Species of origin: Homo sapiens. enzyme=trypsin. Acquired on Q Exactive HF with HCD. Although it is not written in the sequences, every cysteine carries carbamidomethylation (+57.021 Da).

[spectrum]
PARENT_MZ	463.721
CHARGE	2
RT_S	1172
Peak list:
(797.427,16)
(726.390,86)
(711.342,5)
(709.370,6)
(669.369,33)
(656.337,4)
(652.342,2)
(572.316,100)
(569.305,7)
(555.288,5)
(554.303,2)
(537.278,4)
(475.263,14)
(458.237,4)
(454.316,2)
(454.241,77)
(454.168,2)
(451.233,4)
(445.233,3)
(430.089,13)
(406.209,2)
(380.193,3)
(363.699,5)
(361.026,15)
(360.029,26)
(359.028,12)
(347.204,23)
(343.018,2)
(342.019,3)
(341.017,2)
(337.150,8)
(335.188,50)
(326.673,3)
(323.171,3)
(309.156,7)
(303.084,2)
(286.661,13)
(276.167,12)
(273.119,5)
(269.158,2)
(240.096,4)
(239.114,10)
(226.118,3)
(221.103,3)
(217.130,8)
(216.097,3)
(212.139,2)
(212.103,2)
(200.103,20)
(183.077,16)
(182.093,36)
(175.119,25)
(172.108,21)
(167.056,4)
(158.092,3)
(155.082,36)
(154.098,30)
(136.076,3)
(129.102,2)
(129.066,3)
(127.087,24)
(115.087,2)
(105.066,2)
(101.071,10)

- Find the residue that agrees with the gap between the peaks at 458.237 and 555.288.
  The spacing of 97.051 matches proline (P), whose residue mass is 97.053.

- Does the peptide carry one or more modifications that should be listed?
  No, none.

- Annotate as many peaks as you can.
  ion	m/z
y1	175.119
y4	458.237
y5	555.288
b2	200.103
y1-NH3	158.092
y5-H2O	537.278
b2-H2O	182.093
b2-NH3	183.077
b3-H2O	239.114
b3-NH3	240.096
a1	101.071
a2	172.108

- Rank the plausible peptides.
  QAGDPGEPR
Est. probability: 0.98
Runners-up: none
Apparently also in the isolation window: QAGPPQATR (2+, m/z 463.25): y2 276.167, y3 347.204, b5 451.233, y4 475.263, y5 572.316, y6 669.369, y7 726.390, y8 797.427